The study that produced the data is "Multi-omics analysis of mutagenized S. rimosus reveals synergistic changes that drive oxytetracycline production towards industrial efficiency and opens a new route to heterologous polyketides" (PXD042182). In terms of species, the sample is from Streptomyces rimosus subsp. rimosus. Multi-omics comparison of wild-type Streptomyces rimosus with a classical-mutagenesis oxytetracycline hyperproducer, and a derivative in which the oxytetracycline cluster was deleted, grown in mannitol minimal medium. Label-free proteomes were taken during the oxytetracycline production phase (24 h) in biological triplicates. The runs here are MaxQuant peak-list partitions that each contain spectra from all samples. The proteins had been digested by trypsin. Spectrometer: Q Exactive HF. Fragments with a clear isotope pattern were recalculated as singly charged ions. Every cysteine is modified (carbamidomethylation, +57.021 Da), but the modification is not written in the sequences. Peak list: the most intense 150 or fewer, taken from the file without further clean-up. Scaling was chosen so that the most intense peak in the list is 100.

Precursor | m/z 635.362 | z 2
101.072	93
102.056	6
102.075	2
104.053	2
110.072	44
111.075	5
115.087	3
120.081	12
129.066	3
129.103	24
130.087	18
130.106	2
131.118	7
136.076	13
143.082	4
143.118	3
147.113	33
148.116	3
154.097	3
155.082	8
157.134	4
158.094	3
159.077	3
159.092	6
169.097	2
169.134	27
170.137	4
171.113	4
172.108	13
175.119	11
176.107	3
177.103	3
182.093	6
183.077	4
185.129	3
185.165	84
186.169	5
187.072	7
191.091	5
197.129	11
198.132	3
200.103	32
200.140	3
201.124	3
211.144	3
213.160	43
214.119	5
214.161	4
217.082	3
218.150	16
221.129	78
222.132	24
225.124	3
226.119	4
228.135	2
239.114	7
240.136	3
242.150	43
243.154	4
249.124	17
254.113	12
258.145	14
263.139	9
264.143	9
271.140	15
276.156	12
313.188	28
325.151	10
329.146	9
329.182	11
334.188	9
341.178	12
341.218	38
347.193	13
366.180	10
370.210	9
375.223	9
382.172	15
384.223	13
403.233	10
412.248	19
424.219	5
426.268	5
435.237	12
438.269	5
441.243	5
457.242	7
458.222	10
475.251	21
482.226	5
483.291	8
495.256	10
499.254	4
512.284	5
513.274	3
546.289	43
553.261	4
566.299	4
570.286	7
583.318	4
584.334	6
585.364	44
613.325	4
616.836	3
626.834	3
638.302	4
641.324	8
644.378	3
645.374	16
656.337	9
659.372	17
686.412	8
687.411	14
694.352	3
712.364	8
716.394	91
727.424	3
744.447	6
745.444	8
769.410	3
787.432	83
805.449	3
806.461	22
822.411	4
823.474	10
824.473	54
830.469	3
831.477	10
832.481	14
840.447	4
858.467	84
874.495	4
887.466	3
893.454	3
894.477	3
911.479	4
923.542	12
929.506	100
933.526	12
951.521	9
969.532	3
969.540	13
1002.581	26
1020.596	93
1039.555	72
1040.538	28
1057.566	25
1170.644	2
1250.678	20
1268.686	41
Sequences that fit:
1. VLQAAAGLAQEAK [99%]
Modifications: none; Measured neutral mass: 1268.709 Da; Stretches of unproven order: none
Fragment assignments: Q immonium 101.072, E immonium 102.056, Q immonium isotope 102.075, internal AA-CO 115.087, internal AG 129.066, y1-H2O 129.103, y1-NH3 130.087, y1-H2O isotope 130.106, internal AA 143.082, internal GL-CO 143.118, y1 147.113, y1 isotope 148.116, internal LA-CO 157.134, internal GL 171.113, internal QA-CO 172.108, internal LA 185.129, a2 185.165, a2 isotope 186.169, internal QA 200.103, y2-H2O 200.140, y2-NH3 201.124, b2 213.160, internal AAA 214.119, y2 218.150, internal LQ 242.150, internal LQ isotope 243.154, internal QAA 271.140, internal LQA 313.188, internal AQE 329.146, y3-H2O 329.182, b3 341.218, y3 347.193, internal GLAQ 370.210, internal LQAA 384.223, y4-H2O 457.242, y4-NH3 458.222, y4 475.251, b5 483.291, y5 546.289, y6 659.372, y7 716.394, y8 787.432, y9 858.467, y10 929.506, y11-H2O 1039.555, y11-NH3 1040.538, y11 1057.566, y12 1170.644